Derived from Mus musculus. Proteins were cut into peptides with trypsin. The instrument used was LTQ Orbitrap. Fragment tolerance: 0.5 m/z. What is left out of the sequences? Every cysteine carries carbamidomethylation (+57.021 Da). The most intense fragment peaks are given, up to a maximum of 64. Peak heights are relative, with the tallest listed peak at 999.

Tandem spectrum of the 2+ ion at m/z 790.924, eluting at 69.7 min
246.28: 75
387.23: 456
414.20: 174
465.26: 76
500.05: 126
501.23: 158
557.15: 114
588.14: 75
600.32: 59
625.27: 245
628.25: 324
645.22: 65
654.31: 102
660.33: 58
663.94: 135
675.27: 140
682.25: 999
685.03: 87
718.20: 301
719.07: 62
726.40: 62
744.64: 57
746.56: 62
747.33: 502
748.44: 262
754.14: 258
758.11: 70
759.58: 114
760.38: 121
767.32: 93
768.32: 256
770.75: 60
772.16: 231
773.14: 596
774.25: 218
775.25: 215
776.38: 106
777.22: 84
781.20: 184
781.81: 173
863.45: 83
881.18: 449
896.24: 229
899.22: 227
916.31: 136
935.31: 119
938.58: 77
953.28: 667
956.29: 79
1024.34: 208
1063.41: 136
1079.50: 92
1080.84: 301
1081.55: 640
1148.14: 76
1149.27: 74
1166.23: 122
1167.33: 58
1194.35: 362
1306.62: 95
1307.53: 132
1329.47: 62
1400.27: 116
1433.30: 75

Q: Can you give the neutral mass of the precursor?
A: Applying (m/z − 1.00728) × 2 yields 1579.833 Da.

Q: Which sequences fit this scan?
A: CLLLGAGTLGCNVAR[+6.0201]
Reliability: 99%

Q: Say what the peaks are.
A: y4 465.26, y5 625.27, y6 682.25, y8 896.24, y9 953.28, y10 1024.34, y11 1081.55, y12 1194.35, y13 1307.53, y13++ 654.31, b3 387.23, b4 500.05, b5 557.15, b6 628.25, b7 685.03, b9 899.22, b10 956.29, b13 1329.47, y9-H2O 935.31, y11-H2O 1063.41, y13-H2O++ 645.22, b8-H2O 768.32, b10-H2O 938.58, a6 600.32, precursor-H2O++ 781.81